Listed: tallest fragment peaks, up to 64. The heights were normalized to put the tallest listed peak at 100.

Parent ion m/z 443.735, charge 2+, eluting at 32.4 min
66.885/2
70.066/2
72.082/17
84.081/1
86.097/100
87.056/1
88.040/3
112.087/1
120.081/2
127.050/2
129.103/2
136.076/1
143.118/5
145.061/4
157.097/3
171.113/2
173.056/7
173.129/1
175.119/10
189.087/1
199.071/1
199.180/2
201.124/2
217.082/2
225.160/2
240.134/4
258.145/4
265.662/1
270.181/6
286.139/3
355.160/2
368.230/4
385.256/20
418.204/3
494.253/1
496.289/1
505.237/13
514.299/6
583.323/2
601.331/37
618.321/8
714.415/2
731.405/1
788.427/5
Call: DGLSEPLR
P(correct): 99%
Monoisotopic mass: 885.4556 Da | Explained intensity: 74% | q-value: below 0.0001 | Order taken from the database: D1-G2, P6-L7
Peak annotations: 175.119 = y1+; 385.256 = y3+; 514.299 = y4+; 601.331 = y5+; 714.415 = y6+; 173.056 = b2+; 286.139 = b3+; 368.230 = y3-NH3+; 496.289 = y4-H2O+; 583.323 = y5-H2O+; 355.160 = b4-H2O+; 88.040 = a1+; 145.061 = a2+; 258.145 = a3+; 143.118 = internal-GL-CO; 171.113 = internal-GL; 173.129 = internal-LS-CO; 189.087 = internal-SE-CO; 199.071 = internal-SE-H2O; 201.124 = internal-LS; 217.082 = internal-SE; 70.066 = P immonium; 86.097 = L/I immonium; 112.087 = R-NH3 immonium

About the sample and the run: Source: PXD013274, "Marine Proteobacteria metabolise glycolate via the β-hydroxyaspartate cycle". Sample: Paracoccus denitrificans PD1222. Experimental condition: strain: PD1222; material: cells; time: mid-exponential phase; extract: SDS lysate, tryptic peptides (SP3). Proteolysis was carried out with trypsin. Instrument used: Q Exactive.